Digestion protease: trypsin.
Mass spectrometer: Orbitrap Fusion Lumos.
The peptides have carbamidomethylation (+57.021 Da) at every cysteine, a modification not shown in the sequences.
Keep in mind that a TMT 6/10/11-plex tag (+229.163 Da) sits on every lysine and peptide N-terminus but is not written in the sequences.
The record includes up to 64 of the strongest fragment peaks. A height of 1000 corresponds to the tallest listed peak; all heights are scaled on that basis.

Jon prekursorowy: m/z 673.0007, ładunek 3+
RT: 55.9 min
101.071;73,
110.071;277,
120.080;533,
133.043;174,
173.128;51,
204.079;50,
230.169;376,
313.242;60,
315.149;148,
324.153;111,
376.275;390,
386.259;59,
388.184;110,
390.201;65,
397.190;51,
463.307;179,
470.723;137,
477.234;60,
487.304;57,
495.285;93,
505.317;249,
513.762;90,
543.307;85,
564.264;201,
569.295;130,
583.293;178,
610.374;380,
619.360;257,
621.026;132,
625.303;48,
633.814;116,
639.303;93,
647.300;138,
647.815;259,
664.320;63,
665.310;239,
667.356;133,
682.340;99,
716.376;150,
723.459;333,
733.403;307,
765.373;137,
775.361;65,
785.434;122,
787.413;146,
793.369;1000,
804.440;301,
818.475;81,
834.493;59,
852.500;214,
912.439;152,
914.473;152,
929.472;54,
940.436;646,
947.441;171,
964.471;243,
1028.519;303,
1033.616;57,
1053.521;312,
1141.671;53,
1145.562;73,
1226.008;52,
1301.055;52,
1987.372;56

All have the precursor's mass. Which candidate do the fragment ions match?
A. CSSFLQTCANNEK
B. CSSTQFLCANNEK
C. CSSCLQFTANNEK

Answer B: CSSTQFLCANNEK. Matched b and y ions stand at 10 for A, 13 for B and 8 for C.

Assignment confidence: 99%
Matched peaks:
immonium Q: 101.07
immonium F: 120.08
immonium C(cam): 133.04
tag ion: 230.17
y1: 376.28
b1: 390.20
b2: 477.23
y2-H2O: 487.30
y2: 505.32
b3: 564.26
y3: 619.36
b4-H2O: 647.30
b4: 665.31
y4-NH3: 716.38
y4: 733.40
a5: 765.37
b5-H2O: 775.36
y5-NH3: 787.41
b5: 793.37
y5: 804.44
a6: 912.44
b6: 940.44
y6-NH3: 947.44
y6: 964.47
b7: 1053.52